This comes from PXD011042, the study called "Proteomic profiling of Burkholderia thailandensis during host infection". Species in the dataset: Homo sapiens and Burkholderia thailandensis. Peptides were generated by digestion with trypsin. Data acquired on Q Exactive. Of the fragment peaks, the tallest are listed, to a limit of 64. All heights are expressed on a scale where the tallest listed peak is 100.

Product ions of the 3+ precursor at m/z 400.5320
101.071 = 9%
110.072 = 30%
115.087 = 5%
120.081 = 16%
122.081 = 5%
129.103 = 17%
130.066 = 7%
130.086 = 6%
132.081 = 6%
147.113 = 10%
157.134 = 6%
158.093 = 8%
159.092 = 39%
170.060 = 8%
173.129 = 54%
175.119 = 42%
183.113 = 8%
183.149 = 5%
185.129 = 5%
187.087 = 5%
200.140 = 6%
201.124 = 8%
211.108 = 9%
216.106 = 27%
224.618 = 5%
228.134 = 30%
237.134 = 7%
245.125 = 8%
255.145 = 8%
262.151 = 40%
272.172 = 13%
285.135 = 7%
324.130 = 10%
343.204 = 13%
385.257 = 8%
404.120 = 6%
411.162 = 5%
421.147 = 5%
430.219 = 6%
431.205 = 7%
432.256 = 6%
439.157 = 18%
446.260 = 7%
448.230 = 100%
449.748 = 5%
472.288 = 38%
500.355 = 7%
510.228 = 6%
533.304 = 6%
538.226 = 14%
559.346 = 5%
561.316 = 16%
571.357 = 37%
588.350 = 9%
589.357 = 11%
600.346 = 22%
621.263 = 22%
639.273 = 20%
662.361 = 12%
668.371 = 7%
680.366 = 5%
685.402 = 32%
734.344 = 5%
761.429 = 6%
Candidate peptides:
1. DGEHVTIWSR 99%
Molecular formula: C52H78N16O17 | Precursor error: +0.9 ppm | Intensity explained: 57% | From protein: Invasion B family protein (C7S16_6816, A0AAW9CT62) | Order not fixed by the main ion series: D1-E3
Fragment assignments: 110.072: Imm-H, 158.093: y1-NH3, 159.092: Imm-W, 173.129: internal-VT-CO, 175.119: y1, 183.113: internal-VT-H2O, 201.124: internal-VT, 216.106: y3-NH3(2+), 224.618: y3(2+), 237.134: internal-HV, 245.125: y2-NH3, 262.151: y2, 324.130: internal-GEH, 411.162: a4, 421.147: b4-H2O, 430.219: y3-H2O, 431.205: y3-NH3, 439.157: b4, 448.230: y3, 449.748: y7(2+), 510.228: a5, 538.226: b5, 561.316: y4, 621.263: b6-H2O, 639.273: b6, 662.361: y5, 734.344: b7-H2O, 761.429: y6